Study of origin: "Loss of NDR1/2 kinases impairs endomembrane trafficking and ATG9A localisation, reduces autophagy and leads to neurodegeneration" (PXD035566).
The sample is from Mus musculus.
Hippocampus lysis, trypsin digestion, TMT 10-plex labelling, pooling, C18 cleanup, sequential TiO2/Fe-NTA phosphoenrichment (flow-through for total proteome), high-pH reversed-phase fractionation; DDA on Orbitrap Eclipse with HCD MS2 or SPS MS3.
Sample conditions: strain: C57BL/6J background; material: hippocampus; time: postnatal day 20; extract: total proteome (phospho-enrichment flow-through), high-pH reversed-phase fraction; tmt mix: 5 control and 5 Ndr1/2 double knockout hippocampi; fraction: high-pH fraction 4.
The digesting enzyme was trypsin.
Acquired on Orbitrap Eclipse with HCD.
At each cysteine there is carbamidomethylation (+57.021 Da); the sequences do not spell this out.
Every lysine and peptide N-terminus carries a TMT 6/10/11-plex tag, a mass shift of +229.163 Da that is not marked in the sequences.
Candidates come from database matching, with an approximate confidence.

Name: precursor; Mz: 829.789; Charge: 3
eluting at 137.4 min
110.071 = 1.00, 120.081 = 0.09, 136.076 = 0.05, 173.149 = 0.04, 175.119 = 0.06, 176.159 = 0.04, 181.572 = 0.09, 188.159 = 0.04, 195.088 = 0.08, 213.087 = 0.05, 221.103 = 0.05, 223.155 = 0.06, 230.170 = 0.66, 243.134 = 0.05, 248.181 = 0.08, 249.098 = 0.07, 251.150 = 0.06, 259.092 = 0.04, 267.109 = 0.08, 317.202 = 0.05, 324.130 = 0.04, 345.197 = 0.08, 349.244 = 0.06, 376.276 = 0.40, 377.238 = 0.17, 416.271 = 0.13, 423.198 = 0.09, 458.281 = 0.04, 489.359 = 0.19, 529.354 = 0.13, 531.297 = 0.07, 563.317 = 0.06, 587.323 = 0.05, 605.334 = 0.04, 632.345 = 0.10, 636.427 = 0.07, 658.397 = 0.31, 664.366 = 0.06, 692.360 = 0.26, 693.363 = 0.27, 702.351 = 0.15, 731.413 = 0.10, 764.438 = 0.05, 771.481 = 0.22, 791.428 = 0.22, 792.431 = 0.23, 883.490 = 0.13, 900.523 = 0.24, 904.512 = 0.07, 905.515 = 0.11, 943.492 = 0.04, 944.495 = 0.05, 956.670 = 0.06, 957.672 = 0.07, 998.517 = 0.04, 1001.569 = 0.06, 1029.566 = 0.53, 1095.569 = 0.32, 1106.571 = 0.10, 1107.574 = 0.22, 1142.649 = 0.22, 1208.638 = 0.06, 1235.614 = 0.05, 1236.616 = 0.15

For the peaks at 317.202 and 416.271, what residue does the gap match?
Observed 99.069, residue mass 99.068, matched to valine (V).

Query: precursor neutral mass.
The calculation (m/z − 1.00728) × 3 returns 2486.345 Da.

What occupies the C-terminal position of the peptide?
Lysine (K)

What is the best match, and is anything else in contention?
SVIELEELHLPDSCFLK (99%)

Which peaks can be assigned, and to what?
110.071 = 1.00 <imm. H>, 120.081 = 0.09 <imm. F>, 136.076 = 0.05 <unknown>, 173.149 = 0.04 <unknown>, 175.119 = 0.06 <unknown>, 176.159 = 0.04 <unknown>, 181.572 = 0.09 <unknown>, 188.159 = 0.04 <unknown>, 195.088 = 0.08 <unknown>, 213.087 = 0.05 <internal PD>, 221.103 = 0.05 <unknown>, 223.155 = 0.06 <internal LH-CO>, 230.170 = 0.66 <intact tag>, 243.134 = 0.05 <internal IE>, 248.181 = 0.08 <unknown>, 249.098 = 0.07 <unknown>, 251.150 = 0.06 <internal LH>, 259.092 = 0.04 <internal EE>, 267.109 = 0.08 <unknown>, 317.202 = 0.05 <b1>, 324.130 = 0.04 <unknown>, 345.197 = 0.08 <unknown>, 349.244 = 0.06 <unknown>, 376.276 = 0.40 <y1>, 377.238 = 0.17 <unknown>, 416.271 = 0.13 <b2>, 423.198 = 0.09 <unknown>, 458.281 = 0.04 <unknown>, 489.359 = 0.19 <y2>, 529.354 = 0.13 <b3>, 531.297 = 0.07 <unknown>, 563.317 = 0.06 <unknown>, 587.323 = 0.05 <unknown>, 605.334 = 0.04 <unknown>, 632.345 = 0.10 <unknown>, 636.427 = 0.07 <y3>, 658.397 = 0.31 <b4>, 664.366 = 0.06 <unknown>, 692.360 = 0.26 <unknown>, 693.363 = 0.27 <unknown>, 702.351 = 0.15 <unknown>, 731.413 = 0.10 <unknown>, 764.438 = 0.05 <unknown>, 771.481 = 0.22 <b5>, 791.428 = 0.22 <unknown>, 792.431 = 0.23 <unknown>, 883.490 = 0.13 <y5>, 900.523 = 0.24 <b6>, 904.512 = 0.07 <unknown>, 905.515 = 0.11 <unknown>, 943.492 = 0.04 <unknown>, 944.495 = 0.05 <unknown>, 956.670 = 0.06 <unknown>, 957.672 = 0.07 <unknown>, 998.517 = 0.04 <y6>, 1001.569 = 0.06 <a7>, 1029.566 = 0.53 <b7>, 1095.569 = 0.32 <y7>, 1106.571 = 0.10 <unknown>, 1107.574 = 0.22 <unknown>, 1142.649 = 0.22 <b8>, 1208.638 = 0.06 <unknown>, 1235.614 = 0.05 <unknown>, 1236.616 = 0.15 <unknown>

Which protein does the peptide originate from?
Protein CMSS1 (Cmss1, Q9CZT6), residues 105 to 121.

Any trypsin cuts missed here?
None present.

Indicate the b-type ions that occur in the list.
b1, b2, b3, b4, b5, b6, b7 and b8.